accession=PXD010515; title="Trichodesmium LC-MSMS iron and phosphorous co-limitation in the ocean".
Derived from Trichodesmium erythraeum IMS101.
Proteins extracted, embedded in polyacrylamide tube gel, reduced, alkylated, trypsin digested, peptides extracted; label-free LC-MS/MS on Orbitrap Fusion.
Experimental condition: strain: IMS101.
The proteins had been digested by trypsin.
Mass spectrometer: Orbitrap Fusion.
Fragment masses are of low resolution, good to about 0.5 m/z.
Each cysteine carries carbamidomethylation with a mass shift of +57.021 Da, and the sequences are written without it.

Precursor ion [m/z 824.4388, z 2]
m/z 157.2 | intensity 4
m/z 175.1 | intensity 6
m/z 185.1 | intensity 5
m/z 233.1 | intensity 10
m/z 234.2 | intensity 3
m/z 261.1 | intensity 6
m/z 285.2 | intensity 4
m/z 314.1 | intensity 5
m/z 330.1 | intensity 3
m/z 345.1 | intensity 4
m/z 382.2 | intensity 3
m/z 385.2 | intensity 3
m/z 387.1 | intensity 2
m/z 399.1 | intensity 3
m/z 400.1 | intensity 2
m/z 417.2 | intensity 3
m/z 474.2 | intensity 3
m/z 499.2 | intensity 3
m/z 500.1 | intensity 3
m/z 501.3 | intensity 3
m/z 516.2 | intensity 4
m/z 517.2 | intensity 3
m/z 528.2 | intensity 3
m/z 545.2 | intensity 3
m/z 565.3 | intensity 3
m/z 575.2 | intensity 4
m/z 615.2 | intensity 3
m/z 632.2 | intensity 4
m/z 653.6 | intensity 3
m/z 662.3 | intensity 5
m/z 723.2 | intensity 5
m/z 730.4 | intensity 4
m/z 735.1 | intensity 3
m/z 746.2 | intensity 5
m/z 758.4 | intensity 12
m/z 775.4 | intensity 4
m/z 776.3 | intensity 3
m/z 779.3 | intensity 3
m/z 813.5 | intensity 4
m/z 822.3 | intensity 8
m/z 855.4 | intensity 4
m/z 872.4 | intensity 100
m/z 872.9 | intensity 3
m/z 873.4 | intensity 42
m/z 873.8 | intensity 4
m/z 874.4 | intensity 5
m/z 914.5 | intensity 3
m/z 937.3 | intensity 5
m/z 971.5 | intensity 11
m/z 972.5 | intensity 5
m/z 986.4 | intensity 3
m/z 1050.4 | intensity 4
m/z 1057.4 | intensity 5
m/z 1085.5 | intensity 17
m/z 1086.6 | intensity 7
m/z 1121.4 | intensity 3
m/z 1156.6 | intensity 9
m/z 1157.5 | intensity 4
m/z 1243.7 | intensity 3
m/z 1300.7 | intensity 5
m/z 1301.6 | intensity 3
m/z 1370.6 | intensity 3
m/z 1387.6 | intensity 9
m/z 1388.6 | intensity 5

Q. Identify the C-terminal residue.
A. Arginine, symbol R.

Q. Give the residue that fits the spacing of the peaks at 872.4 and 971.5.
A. gap=99.1; residue=valine (V); residue mass=99.1

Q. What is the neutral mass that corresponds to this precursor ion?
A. Taking the proton mass 1.00728 off the m/z and then multiplying by 2 gives 1646.863 Da.

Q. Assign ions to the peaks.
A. y1-H2O 157.2; y1 175.1; a2 233.1; b2 261.1; b3-H2O 330.1; y3 345.1; b4-H2O 387.1; b6-H2O 545.2; y5 575.2; y6 662.3; b8-H2O or y7-NH3 758.4; y7 775.4; b8 776.3; y8 872.4; y9 971.5; y9 isotope 972.5; b10 986.4; y10 1085.5; y10 isotope 1086.6; y11 1156.6; y12 1243.7; y13 1300.7; y13 isotope 1301.6; y14-NH3 1370.6; y14 1387.6; y14 isotope 1388.6

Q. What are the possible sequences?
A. LFSGSANVPLSTEVAR
Probability: 0.99

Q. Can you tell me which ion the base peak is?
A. What appears at m/z 872.4 is y8, namely the last 8 residues (PLSTEVAR), charge 1+.

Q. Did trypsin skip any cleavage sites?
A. It has none.

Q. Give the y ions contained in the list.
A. y1, y3, y5, y6, y7, y8, y9, y10, y11, y12, y13 and y14.

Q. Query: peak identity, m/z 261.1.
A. The m/z 261.1 peak is b2, meaning the first 2 residues (LF), charge 1+.